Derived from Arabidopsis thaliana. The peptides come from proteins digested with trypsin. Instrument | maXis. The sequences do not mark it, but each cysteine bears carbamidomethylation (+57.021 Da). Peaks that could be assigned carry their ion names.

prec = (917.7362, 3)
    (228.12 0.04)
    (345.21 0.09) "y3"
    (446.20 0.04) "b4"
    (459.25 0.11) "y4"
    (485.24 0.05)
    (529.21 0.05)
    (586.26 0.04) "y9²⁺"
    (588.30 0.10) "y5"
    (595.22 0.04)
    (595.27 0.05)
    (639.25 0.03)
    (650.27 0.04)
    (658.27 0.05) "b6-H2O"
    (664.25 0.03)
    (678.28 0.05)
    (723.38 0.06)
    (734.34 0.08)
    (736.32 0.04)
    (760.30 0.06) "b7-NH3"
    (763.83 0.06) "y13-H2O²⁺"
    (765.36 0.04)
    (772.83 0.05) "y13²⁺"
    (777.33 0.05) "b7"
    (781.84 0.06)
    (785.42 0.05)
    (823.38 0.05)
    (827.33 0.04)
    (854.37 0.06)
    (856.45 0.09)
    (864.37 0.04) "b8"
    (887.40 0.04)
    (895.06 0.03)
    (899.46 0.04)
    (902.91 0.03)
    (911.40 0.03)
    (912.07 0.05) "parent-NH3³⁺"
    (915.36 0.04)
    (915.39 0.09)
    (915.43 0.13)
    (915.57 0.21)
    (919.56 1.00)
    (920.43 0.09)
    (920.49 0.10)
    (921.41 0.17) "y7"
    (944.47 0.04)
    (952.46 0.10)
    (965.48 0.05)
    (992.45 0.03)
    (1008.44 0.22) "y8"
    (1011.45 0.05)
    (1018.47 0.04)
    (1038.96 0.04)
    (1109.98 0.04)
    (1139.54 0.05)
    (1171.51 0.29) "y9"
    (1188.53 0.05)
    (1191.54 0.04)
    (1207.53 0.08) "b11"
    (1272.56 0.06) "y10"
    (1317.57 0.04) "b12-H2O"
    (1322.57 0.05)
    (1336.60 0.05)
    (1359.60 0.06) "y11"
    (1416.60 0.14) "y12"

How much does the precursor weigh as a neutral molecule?
By the relation M = (m/z − 1.00728) × 3, M is 2750.187 Da.

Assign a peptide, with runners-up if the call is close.
TNTETETSETLQGSTYSWM[Oxidation]ENPTK (prob. 99%)

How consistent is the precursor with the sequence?
The calculated value is m/z 917.7361, and the resulting error is +0.1 ppm.

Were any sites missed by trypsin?
Count: 0.

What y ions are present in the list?
y3, y4, y5, y7, y8, y9, y10, y11, y12 and y13.

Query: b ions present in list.
b4, b7, b8 and b11.